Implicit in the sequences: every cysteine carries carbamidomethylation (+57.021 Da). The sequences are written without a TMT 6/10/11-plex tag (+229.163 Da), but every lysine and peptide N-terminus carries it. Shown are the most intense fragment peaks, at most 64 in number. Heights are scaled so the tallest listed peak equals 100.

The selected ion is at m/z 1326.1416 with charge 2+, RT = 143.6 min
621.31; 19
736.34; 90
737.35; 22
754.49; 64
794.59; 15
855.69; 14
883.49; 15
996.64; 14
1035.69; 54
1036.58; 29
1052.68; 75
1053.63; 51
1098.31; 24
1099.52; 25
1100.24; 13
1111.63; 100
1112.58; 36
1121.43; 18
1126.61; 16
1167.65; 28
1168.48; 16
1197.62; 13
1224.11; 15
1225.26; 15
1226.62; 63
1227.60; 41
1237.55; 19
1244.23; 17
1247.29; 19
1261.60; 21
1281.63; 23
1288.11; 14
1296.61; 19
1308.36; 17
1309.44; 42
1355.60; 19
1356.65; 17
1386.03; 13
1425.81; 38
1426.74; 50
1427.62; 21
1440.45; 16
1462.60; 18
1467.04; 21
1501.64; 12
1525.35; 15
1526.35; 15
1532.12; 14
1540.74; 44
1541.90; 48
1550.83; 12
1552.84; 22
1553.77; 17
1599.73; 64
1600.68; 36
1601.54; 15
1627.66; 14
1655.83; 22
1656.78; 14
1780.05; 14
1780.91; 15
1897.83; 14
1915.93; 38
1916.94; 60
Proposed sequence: DYLDFLDDEEDQGIYQSK (near certain)
Monoisotopic mass: 2650.2692 Da
Precursor mass error: -0.2 ppm
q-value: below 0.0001
Source protein: DNA replication licensing factor MCM3 (MCM3, P25205)
Residues: 18-35
Species: Homo sapiens
Measured neutral mass: 2650.269 Da
Order not shown by the fragments: D1-L3, Q12-I14, Y15-K18
Matched peaks:
  754.49 y4
  1052.68 y7
  1167.65 y8
  1296.61 y9
  1425.81 y10
  1540.74 y11
  1655.83 y12
  1915.93 y14
  621.31 b3
  736.34 b4
  883.49 b5
  996.64 b6
  1111.63 b7
  1226.62 b8
  1355.60 b9
  1599.73 b11
  1897.83 b14
  737.35 b4 isotope
  1053.63 y7 isotope
  1112.58 b7 isotope
  1168.48 y8 isotope
  1227.60 b8 isotope
  1356.65 b9 isotope
  1541.90 y11 isotope
  1600.68 b11 isotope
  1656.78 y12 isotope

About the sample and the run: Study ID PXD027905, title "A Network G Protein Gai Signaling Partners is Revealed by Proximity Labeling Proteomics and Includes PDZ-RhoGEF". Species: Homo sapiens. The protease used was trypsin. Instrument and fragmentation method: Orbitrap Fusion, CID. Fragments were measured at unit resolution, so match them within 0.5 m/z.